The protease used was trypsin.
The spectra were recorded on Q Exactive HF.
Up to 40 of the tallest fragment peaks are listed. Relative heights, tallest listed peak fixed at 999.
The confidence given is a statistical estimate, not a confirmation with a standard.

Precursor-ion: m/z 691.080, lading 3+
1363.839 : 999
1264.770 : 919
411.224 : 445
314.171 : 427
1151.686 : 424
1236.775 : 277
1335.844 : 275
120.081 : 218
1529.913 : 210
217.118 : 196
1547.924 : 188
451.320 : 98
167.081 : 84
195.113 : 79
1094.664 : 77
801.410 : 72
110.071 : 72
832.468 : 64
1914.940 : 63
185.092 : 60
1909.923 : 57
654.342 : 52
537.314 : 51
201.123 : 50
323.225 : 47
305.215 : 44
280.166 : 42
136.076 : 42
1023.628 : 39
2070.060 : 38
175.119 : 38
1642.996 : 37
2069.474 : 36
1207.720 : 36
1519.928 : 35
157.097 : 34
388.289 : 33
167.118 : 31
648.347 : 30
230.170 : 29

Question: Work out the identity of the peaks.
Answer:
y2	217.118
y3	314.171
y4	411.224
b7	1023.628
b8	1094.664
b9	1151.686
b10	1264.770
b11	1363.839
b13	1547.924
b13-18	1529.913
b14-18	1642.996
a10	1236.775
a11	1335.844
a13	1519.928
internal PS-28	157.097
internal PS-18	167.081
internal PP-28	167.118
internal PS	185.092
internal PP	195.113
internal SL	201.123
tag ion	305.215

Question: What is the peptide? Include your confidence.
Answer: (+304.21)-RPTPGPLAGLVPSLPPPT (almost certain, 99%)